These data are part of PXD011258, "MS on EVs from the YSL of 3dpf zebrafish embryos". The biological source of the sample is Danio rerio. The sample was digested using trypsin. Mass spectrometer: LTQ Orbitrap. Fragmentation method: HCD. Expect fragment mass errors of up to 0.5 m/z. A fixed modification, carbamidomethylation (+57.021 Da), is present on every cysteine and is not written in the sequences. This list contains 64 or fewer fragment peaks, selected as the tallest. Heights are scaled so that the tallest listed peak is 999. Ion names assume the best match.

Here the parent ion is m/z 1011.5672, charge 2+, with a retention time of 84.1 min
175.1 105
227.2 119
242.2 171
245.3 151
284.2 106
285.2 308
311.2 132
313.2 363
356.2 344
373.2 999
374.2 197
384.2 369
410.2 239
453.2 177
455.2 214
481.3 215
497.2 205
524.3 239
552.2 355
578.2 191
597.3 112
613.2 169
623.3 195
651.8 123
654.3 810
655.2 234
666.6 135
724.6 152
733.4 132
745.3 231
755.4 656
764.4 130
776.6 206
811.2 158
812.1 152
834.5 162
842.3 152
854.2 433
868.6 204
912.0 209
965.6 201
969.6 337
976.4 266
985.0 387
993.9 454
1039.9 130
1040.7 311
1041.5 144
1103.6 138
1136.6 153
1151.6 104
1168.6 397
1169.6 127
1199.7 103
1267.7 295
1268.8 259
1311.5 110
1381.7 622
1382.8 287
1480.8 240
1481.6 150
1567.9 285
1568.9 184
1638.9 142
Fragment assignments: b3 at 242.2; a4 at 285.2; b4 at 313.2; a5 at 356.2; y3 at 373.2; y3 M+1 at 374.2; b5 at 384.2; b6 at 455.2; b7-H2O at 524.3; b8-H2O at 623.3; y6 at 654.3; y6 M+1 at 655.2; y7 or b9 at 755.4; y8 at 868.6; y9 at 969.6; y10 at 1040.7; y10 M+1 at 1041.5; b13-H2O at 1136.6; y11-NH3 at 1151.6; y11 at 1168.6; y11 M+1 at 1169.6; y12 or b14 at 1267.7; y13 at 1381.7; y13 M+1 at 1382.8; y14 at 1480.8; y15 at 1567.9; y15 M+1 at 1568.9; y16 at 1638.9
Sequence: AAVAAASVNVQATITPALPEK
How sure: 0.99
Alternative assignments: none found
Modifications: none
Molecular formula: C89H152N24O29
Error: +2.0 ppm
Explained intensity: 57%
Bond coverage: 12 of 20
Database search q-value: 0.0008
Neutral mass: 2021.120 Da
Stretches of unproven order: A1-V3, N9-V10, I14-T15, P16-L18, P19-K21